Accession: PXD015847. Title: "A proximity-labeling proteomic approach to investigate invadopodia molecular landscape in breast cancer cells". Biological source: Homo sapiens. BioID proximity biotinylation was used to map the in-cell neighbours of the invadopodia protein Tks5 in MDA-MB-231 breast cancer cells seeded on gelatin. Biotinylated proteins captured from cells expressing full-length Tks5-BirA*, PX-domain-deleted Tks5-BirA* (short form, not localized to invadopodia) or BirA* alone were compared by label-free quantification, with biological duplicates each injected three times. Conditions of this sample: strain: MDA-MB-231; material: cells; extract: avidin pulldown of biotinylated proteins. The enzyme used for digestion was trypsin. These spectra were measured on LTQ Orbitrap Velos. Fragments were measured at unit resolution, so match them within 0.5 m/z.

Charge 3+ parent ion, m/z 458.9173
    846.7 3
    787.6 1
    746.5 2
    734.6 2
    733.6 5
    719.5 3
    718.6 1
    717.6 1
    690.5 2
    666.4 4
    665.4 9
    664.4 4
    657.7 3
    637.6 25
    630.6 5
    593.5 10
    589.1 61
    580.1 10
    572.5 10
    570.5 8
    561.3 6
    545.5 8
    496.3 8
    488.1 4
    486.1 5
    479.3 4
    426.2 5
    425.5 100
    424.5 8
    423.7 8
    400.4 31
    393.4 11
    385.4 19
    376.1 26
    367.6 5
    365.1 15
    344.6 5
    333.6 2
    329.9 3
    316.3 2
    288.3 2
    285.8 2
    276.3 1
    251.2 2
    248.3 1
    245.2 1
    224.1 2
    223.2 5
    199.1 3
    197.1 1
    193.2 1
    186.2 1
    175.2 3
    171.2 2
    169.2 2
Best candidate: TPSNELYK[Carbamidomethyl]PLR, probability 90%
Calculated monoisotopic mass: 1373.7303 Da | Intensity explained: 61% | Backbone bonds with an ion: 9 of 10 | Protein: Programmed cell death 6-interacting protein (PDCD6IP, Q8WUM4) | Measured neutral mass: 1373.730 Da
Annotated peaks:
    846.7 3 (y6)
    787.6 1 (unknown)
    746.5 2 (unknown)
    734.6 2 (y5 M+1)
    733.6 5 (y5)
    719.5 3 (unknown)
    718.6 1 (unknown)
    717.6 1 (unknown)
    690.5 2 (unknown)
    666.4 4 (unknown)
    665.4 9 (unknown)
    664.4 4 (unknown)
    657.7 3 (unknown)
    637.6 25 (y10²⁺)
    630.6 5 (unknown)
    593.5 10 (unknown)
    589.1 61 (y9²⁺)
    580.1 10 (y9-H2O²⁺)
    572.5 10 (unknown)
    570.5 8 (y4)
    561.3 6 (unknown)
    545.5 8 (y8²⁺)
    496.3 8 (unknown)
    488.1 4 (unknown)
    486.1 5 (unknown)
    479.3 4 (unknown)
    426.2 5 (unknown)
    425.5 100 (y10³⁺)
    424.5 8 (unknown)
    423.7 8 (y6²⁺)
    400.4 31 (b4)
    393.4 11 (unknown)
    385.4 19 (y3)
    376.1 26 (unknown)
    367.6 5 (unknown)
    365.1 15 (unknown)
    344.6 5 (unknown)
    333.6 2 (unknown)
    329.9 3 (unknown)
    316.3 2 (unknown)
    288.3 2 (unknown)
    285.8 2 (y4²⁺)
    276.3 1 (unknown)
    251.2 2 (unknown)
    248.3 1 (unknown)
    245.2 1 (unknown)
    224.1 2 (unknown)
    223.2 5 (unknown)
    199.1 3 (b2)
    197.1 1 (unknown)
    193.2 1 (unknown)
    186.2 1 (unknown)
    175.2 3 (y1)
    171.2 2 (a2)
    169.2 2 (unknown)